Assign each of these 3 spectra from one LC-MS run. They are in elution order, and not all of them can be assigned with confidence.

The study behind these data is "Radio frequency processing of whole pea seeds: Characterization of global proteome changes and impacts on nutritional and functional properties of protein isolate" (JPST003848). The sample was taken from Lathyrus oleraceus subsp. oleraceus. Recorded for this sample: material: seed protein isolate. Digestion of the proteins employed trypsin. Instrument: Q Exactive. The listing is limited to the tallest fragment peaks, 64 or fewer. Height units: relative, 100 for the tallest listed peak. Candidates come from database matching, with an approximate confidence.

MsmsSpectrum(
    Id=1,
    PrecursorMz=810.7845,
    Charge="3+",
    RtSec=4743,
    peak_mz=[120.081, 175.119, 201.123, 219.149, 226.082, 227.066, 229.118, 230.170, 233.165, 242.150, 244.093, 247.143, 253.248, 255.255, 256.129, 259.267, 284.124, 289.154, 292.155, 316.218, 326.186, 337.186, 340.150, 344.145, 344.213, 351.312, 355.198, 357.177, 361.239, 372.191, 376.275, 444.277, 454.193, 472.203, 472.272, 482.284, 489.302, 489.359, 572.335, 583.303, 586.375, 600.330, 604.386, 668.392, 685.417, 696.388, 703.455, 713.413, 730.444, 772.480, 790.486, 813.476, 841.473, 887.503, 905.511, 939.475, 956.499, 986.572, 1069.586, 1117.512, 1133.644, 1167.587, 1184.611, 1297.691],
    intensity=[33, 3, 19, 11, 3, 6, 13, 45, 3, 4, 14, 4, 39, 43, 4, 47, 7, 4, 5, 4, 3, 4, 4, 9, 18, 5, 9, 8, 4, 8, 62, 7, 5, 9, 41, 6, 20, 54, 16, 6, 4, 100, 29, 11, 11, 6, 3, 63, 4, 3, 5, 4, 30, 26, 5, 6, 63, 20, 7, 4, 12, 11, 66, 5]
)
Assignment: (tmt)-NQQLQDLDLFVN(-nh3)SVDLK(tmt) 35%; alternatively (tmt)-NQQLQDLDIFVN(-nh3)SVDIK(tmt) 35%
Peak identities for the first candidate:
600.330 → b3
1184.611 → b8
713.413 → b4
956.499 → b6
376.275 → y1
489.359 → y2
230.170 → intact tag
472.272 → b2
120.081 → Imm-F
841.473 → b5
604.386 → y3
887.503 → y6
986.572 → y7
201.123 → int. DL-CO
344.213 → b1
572.335 → a3
244.093 → int. QD
229.118 → int. DL
1133.644 → y8
1167.587 → b8-NH3
685.417 → a4
219.149 → int. FV-CO
472.203 → int. QDLD
344.145 → int. DLD
357.177 → int. LQD
1069.586 → b7
444.277 → a2
284.124 → int. VN(-nh3)S
939.475 → b6-NH3
696.388 → b4-NH3
583.303 → b3-NH3
790.486 → y5
1297.691 → b9
242.150 → int. QL
316.218 → a1
586.375 → y3-H2O
813.476 → a5
247.143 → int. FV
772.480 → y5-H2O
703.455 → y4

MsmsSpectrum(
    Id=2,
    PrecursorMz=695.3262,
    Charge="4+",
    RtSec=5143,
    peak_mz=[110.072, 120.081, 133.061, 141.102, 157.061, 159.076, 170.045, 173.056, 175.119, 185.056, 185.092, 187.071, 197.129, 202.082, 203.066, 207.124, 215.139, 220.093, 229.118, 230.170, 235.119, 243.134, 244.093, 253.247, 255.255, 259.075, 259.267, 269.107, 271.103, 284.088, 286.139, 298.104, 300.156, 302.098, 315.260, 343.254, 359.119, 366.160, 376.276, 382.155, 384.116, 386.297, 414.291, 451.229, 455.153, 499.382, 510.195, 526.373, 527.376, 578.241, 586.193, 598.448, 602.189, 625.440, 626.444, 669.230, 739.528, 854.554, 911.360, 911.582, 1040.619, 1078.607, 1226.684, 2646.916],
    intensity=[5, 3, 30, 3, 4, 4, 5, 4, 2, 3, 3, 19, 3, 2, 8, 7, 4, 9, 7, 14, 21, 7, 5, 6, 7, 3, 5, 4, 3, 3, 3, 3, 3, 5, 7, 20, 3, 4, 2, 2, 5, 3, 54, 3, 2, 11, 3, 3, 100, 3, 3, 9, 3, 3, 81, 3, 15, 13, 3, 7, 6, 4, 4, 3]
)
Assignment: [+229.1629]-IALVIDGEGELEM[+15.9949]AC[+45.9877]PHMPSSSSN 40%; alternatively [+229.1629]-IALVIDGEGELEMAC[+45.9877]PHM[+15.9949]PSSSSN 35%; alternatively [+229.1629]-IALVIDGEGELEMAC[+45.9877]PH[+15.9949]MPSSSSN 5%; alternatively [+229.1629]-IALVIDGEGELEMAC[+45.9877]P[+15.9949]HMPSSSSN 5%
Peak identities for the first candidate:
527.376 → b3
626.444 → b4
414.291 → b2
133.061 → y1
235.119 → int. PH
343.254 → b1
187.071 → int. GE
739.528 → b5
230.170 → intact tag
854.554 → b6
499.382 → a3
598.448 → a4
220.093 → y2
203.066 → y2-NH3
207.124 → int. PH-CO
229.118 → int. ID
315.260 → a1
911.582 → b7
243.134 → int. EL
1040.619 → b8
110.072 → Imm-H
302.098 → int. DGE
244.093 → int. GEG
384.116 → int. C[+45.9877]PH
215.139 → int. EL-CO
173.056 → int. DG
159.076 → int. GE-CO
269.107 → int. HM
366.160 → int. PHM
1226.684 → b10
386.297 → a2
578.241 → y6
359.119 → int. DGEG
185.092 → int. PS
286.139 → int. IDG
284.088 → int. DGE-H2O
300.156 → int. GEL
455.153 → int. AC[+45.9877]PH
202.082 → y2-H2O

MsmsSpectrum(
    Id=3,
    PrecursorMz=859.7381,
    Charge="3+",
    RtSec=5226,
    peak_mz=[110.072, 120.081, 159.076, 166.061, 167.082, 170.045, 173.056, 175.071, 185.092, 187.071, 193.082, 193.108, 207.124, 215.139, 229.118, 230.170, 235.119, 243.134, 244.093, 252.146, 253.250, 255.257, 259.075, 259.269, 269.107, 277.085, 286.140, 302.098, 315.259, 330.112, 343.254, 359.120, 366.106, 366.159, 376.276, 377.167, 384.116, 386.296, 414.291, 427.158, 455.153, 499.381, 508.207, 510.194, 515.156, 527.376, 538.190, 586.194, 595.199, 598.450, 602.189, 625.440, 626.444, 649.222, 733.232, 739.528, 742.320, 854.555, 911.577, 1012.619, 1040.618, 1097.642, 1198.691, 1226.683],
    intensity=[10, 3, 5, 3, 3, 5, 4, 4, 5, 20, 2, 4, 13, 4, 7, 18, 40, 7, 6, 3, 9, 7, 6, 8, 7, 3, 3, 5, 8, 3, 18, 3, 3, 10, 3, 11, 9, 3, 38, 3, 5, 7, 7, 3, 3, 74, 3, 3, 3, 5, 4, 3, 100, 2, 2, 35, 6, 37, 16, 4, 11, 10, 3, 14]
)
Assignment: [+229.1629]-IALVIDGEGELEM[+15.9949]AC[+45.9877]PHMPSSS 90%
Peak identities:
626.444 → b4
527.376 → b3
235.119 → int. PH
414.291 → b2
854.555 → b6
739.528 → b5
187.071 → int. GE
230.170 → intact tag
343.254 → b1
911.577 → b7
1226.683 → b10
207.124 → int. PH-CO
1040.618 → b8
377.167 → y4
110.072 → Imm-H
366.159 → int. PHM
1097.642 → b9
384.116 → int. C[+45.9877]PH
315.259 → a1
508.207 → y5
269.107 → int. HM
229.118 → int. ID
499.381 → a3
243.134 → int. EL
244.093 → int. GEG
742.320 → y7
259.075 → int. EM[+15.9949]-H2O
598.450 → a4
302.098 → int. DGE
185.092 → int. PS
455.153 → int. AC[+45.9877]PH
159.076 → int. GE-CO
1012.619 → a8
215.139 → int. EL-CO
175.071 → y2-H2O
173.056 → int. DG
286.140 → int. IDG
277.085 → int. EM[+15.9949]
1198.691 → a10
515.156 → int. C[+45.9877]PHM
359.120 → int. DGEG
167.082 → int. PS-H2O
386.296 → a2
193.082 → y2